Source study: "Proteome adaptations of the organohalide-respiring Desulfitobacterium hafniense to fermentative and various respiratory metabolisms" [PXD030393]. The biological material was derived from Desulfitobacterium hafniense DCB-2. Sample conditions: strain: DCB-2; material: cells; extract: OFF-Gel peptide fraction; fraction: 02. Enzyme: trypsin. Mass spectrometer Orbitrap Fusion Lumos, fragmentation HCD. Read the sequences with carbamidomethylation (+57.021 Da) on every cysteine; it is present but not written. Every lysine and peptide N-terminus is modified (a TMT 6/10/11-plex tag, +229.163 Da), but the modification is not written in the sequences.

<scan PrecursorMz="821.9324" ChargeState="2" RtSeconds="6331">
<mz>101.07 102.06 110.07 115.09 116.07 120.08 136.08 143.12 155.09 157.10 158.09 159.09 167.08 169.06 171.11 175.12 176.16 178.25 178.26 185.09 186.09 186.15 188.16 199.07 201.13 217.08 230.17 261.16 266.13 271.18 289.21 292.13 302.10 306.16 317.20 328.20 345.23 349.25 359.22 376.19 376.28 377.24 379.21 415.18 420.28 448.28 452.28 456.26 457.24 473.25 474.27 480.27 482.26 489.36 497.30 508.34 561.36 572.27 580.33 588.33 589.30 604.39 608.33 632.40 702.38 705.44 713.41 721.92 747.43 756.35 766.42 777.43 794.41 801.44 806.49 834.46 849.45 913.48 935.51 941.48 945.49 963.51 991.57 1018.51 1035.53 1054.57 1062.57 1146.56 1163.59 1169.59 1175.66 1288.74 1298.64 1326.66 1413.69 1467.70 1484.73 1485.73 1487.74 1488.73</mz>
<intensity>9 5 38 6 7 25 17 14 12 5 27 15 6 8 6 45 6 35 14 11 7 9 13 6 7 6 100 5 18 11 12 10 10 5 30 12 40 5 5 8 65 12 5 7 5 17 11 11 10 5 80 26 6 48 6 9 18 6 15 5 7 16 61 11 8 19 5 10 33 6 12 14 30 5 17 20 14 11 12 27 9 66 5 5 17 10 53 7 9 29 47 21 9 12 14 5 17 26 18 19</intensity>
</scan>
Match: SYQWFLDEGLR
P(correct): 0.99
Runners-up: -
Chemical formula: C74[13C]4H112N17[15N]O21; Intensity explained: 46%; Source protein: DNA-directed RNA polymerase subunit beta (rpoB, B8G1V8); Position in protein: 34-44; Organism: Desulfitobacterium hafniense; Peptide ends: one end was not made by the enzyme
Ion assignments: 101.07 = imm Q; 102.06 = imm E; 120.08 = imm F; 136.08 = imm Y; 158.09 = y1-NH3; 159.09 = imm W; 175.12 = y1; 230.17 = intact tag; 271.18 = y2-NH3; 289.21 = a1; 302.10 = int(DEG); 317.20 = b1; 328.20 = y3-NH3; 345.23 = y3; 376.19 = int(FLD); 415.18 = int(LDEG); 452.28 = a2; 456.26 = y4-H2O; 457.24 = y4-NH3; 474.27 = y4; 480.27 = b2; 572.27 = y5-NH3; 580.33 = a3; 589.30 = y5; 608.33 = b3; 702.38 = y6; 766.42 = a4; 794.41 = b4; 849.45 = y7; 913.48 = a5; 941.48 = b5; 1018.51 = y8-NH3; 1035.53 = y8; 1054.57 = b6; 1146.56 = y9-NH3; 1163.59 = y9; 1169.59 = b7; 1298.64 = b8; 1326.66 = y10